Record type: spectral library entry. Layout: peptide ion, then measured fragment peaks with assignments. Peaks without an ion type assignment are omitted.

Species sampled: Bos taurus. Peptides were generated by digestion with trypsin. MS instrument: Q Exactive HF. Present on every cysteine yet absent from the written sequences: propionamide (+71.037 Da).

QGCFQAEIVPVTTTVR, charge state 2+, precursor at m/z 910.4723
mz 175.119 abund 94 = y1;
mz 276.131 abund 97 = int FQ;
mz 343.106 abund 318 = b3-NH3;
mz 360.134 abund 197 = b3;
mz 490.171 abund 121 = b4-NH3;
mz 507.208 abund 105 = b4;
mz 577.325 abund 116 = y5;
mz 618.235 abund 103 = b5-NH3;
mz 689.271 abund 189 = b6-NH3;
mz 773.448 abund 999 = y7;
mz 872.516 abund 458 = y8;
mz 901.458 abund 287 = parent-H2O 2+;
mz 985.599 abund 317 = y9;
mz 1114.642 abund 388 = y10;
mz 1185.686 abund 476 = y11;
mz 1313.735 abund 209 = y12
P(correct): 99%

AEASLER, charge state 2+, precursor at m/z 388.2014
mz 60.045 abund 42 = imm. S;
mz 84.045 abund 90 = imm. E-H2O;
mz 86.097 abund 331 = imm. L/I;
mz 102.055 abund 325 = imm. E;
mz 112.087 abund 28 = imm. R-NH3;
mz 158.093 abund 30 = y1-NH3;
mz 159.077 abund 27 = int AS;
mz 173.092 abund 999 = a2;
mz 173.128 abund 71 = int SL-CO;
mz 175.119 abund 290 = y1;
mz 183.076 abund 26 = b2-H2O;
mz 201.087 abund 739 = b2;
mz 201.122 abund 46 = int SL;
mz 252.644 abund 43 = y4 2+;
mz 272.126 abund 40 = b3;
mz 304.161 abund 150 = y2;
mz 417.247 abund 105 = y3;
mz 504.277 abund 321 = y4;
mz 557.303 abund 48 = y5-H2O;
mz 575.315 abund 861 = y5;
mz 686.347 abund 44 = y6-H2O;
mz 704.357 abund 56 = y6
P(correct): 99%

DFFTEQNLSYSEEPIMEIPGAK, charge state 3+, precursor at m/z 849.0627
mz 183.149 abund 269 = int PI-CO;
mz 189.087 abund 53 = int SE-CO;
mz 199.070 abund 103 = int SE-H2O;
mz 211.144 abund 143 = int PI;
mz 217.081 abund 141 = int SE;
mz 226.118 abund 151 = int PGA;
mz 228.134 abund 48 = int NL;
mz 235.107 abund 301 = a2;
mz 259.091 abund 50 = int EE;
mz 263.102 abund 224 = b2;
mz 339.202 abund 80 = int IPGA;
mz 346.123 abund 101 = int SEE;
mz 372.224 abund 999 = y4;
mz 410.173 abund 93 = b3;
mz 471.227 abund 157 = int EPIM;
mz 478.267 abund 311 = y9 2+;
mz 485.307 abund 911 = y5;
mz 493.206 abund 52 = b4-H2O;
mz 511.219 abund 55 = b4;
mz 614.349 abund 147 = y6;
mz 622.250 abund 66 = b5-H2O;
mz 745.389 abund 410 = y7;
mz 858.470 abund 83 = y8;
mz 882.362 abund 71 = b7;
mz 955.527 abund 700 = y9;
mz 995.449 abund 162 = b8;
mz 1064.466 abund 83 = b9-H2O;
mz 1195.598 abund 74 = y11-H2O;
mz 1213.612 abund 50 = y11;
mz 1227.529 abund 52 = b10-H2O;
mz 1300.644 abund 68 = y12;
mz 1550.739 abund 49 = y14
P(correct): 99%